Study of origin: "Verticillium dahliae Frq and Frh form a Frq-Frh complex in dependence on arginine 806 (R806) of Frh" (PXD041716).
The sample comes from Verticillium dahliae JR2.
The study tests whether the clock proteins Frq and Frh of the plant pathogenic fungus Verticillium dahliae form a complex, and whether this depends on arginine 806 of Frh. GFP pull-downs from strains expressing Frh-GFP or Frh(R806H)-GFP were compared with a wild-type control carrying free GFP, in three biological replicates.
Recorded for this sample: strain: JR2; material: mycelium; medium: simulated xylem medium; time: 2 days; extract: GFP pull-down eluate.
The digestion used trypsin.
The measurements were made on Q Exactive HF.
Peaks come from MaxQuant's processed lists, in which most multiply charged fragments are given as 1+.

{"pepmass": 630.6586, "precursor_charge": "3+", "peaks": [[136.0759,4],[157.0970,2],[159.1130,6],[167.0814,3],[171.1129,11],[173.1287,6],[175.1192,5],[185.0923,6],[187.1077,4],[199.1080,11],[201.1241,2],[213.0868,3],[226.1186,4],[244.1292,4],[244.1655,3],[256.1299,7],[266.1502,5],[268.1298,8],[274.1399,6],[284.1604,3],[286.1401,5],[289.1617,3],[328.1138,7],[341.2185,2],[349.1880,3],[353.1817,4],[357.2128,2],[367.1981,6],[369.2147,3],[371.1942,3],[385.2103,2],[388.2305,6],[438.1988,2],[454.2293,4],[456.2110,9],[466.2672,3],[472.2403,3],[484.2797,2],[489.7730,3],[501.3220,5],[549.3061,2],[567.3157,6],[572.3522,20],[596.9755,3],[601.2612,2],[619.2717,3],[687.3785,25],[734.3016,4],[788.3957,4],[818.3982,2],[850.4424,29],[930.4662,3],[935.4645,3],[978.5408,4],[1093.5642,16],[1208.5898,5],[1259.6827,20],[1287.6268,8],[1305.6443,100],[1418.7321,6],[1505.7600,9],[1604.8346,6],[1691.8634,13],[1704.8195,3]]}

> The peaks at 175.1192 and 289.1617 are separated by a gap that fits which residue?
Taking the difference yields 114.0425, in agreement with asparagine (N), residue mass 114.0429.

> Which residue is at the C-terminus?
Arginine, i.e. R.

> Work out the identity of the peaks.
y1 (175.1192), y2 (289.1617), y3 (388.2305), y5 (572.3522), y6 (687.3785), y7 (850.4424), y8 (978.5408), y8^2 (489.7730), y9 (1093.5642), y10 (1208.5898), y11 (1305.6443), y12 (1418.7321), y13 (1505.7600), y14 (1604.8346), y15 (1691.8634), y16^3 (596.9755), b2 (199.1080), b3 (286.1401), b4 (385.2103), b5 (472.2403), y11-H2O (1287.6268), b3-H2O (268.1298), b4-H2O (367.1981), b5-H2O (454.2293), b6-H2O (567.3157), a2 (171.1129), a4 (357.2128), internal-PS-CO (157.0970), internal-SV-CO (159.1130), internal-PS-H2O (167.0814), internal-SI-CO (173.1287), internal-PS (185.0923), internal-SV (187.1077), internal-SI (201.1241), internal-PD (213.0868), internal-DK (244.1292), internal-SVS-H2O (256.1299), internal-PSV-H2O (266.1502), internal-SVS (274.1399), internal-PSV (284.1604), internal-PDD (328.1138), internal-PSVS (371.1942), internal-PDDK (456.2110), internal-PSVSI (484.2797), internal-PDDKY (619.2717), internal-PDDKYD (734.3016), imm. Y (136.0759)

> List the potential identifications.
TPSVSIPDDKYDALVNR 99%